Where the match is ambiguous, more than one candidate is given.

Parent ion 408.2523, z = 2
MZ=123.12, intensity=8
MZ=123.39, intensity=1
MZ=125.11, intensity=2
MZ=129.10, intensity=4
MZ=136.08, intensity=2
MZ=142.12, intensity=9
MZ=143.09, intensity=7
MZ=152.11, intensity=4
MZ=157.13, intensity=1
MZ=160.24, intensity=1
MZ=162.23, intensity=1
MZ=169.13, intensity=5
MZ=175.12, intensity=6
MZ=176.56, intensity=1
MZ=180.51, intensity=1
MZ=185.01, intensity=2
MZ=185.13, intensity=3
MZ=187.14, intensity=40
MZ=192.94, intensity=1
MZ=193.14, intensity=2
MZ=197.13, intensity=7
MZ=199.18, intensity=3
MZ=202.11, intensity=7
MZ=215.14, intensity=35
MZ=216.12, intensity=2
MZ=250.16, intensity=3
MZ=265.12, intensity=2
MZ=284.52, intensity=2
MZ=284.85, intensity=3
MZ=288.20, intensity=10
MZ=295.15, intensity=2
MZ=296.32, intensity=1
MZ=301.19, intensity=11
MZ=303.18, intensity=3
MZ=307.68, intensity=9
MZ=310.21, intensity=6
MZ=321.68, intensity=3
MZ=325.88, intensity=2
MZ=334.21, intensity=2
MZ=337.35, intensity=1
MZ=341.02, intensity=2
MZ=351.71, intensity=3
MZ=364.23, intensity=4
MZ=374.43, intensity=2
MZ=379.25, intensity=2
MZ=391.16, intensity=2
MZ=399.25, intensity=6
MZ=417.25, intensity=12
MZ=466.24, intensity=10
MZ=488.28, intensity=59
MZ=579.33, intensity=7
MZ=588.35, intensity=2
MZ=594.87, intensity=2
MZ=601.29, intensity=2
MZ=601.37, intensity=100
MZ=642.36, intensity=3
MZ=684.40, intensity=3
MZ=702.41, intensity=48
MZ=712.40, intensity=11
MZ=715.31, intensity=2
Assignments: 175.12 is y1, 288.20 is y2, 417.25 is y3, 488.28 is y4, 601.37 is y5, 301.19 is y5 2+, 702.41 is y6, 351.71 is y6 2+, 215.14 is b2, 684.40 is y6-H2O, 197.13 is b2-H2O, 310.21 is b3-H2O, 187.14 is a2, 399.25 is parent-H2O 2+, 157.13 is int IA-CO, 185.13 is int IA
Suggested sequence: LTIAELR, probability 99%
Precursor error: -1.5 ppm | Bonds covered: 6 of 6 | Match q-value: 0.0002 | Protein's organism: Schizosaccharomyces pombe

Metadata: The origin of the sample is Schizosaccharomyces pombe. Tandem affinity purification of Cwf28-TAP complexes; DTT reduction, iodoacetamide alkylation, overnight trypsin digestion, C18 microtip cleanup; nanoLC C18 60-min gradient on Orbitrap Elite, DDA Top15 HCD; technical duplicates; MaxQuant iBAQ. Experimental condition: strain: h- cwf28-TAP::KanMX4; genotype: Cwf28 C-terminally TAP-tagged; material: tandem affinity purification eluate from cells; treatment: bait: Cwf28-TAP; medium: YE + 5S, 32 °C; extract: tandem affinity purification, tryptic digest. Proteins were proteolysed with trypsin. Measured on LTQ Orbitrap Elite (HCD).